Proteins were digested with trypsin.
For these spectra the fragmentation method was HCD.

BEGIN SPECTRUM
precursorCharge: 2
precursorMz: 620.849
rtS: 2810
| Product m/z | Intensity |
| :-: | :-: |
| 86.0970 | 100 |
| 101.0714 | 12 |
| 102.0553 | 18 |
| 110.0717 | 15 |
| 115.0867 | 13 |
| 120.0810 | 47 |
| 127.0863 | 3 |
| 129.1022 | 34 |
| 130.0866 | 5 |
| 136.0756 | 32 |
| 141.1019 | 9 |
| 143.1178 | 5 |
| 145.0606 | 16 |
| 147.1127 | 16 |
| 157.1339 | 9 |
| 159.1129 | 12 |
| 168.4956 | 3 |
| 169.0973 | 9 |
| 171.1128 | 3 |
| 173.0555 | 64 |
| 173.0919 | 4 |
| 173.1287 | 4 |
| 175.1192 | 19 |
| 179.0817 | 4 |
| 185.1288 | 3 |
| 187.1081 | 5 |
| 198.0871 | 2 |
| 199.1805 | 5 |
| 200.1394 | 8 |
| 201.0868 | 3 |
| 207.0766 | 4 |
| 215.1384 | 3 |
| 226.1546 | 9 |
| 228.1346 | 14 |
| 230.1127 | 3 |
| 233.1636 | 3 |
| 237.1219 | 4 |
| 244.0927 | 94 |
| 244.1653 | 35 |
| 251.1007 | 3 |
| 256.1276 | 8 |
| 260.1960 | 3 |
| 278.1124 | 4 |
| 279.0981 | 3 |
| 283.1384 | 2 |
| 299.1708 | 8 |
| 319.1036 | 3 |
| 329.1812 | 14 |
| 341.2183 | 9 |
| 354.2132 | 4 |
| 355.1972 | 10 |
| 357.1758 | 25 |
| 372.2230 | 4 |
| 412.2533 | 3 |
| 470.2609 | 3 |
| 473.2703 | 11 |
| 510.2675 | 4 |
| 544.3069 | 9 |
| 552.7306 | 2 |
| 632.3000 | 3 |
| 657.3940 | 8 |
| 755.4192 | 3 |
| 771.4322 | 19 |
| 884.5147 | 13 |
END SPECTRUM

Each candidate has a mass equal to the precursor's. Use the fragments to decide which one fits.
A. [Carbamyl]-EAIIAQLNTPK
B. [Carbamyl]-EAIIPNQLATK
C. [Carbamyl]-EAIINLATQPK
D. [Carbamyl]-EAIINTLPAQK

Pick C, [Carbamyl]-EAIINLATQPK.

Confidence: high, 99%
Interpreted peaks:
  86.0970 L/I immonium
  244.0927 b2
  173.0555 b1
  244.1653 y2
  129.1022 y1-H2O
  357.1758 b3
  771.4322 y7
  102.0553 E immonium
  145.0606 a1
  147.1127 y1
  228.1346 int IN
  329.1812 a3
  884.5147 y8
  101.0714 Q immonium
  473.2703 y4
  355.1972 y3-NH3
  226.1546 y2-H2O
  157.1339 int AI-CO
  341.2183 int IIN
  544.3069 y5
  200.1394 int IN-CO
  299.1708 int NLA
  657.3940 y6
  130.0866 y1-NH3
  173.0919 int AT
  354.2132 y3-H2O
  372.2230 y3
  185.1288 int AI
  230.1127 int TQ
  412.2533 int AIIN
  470.2609 b4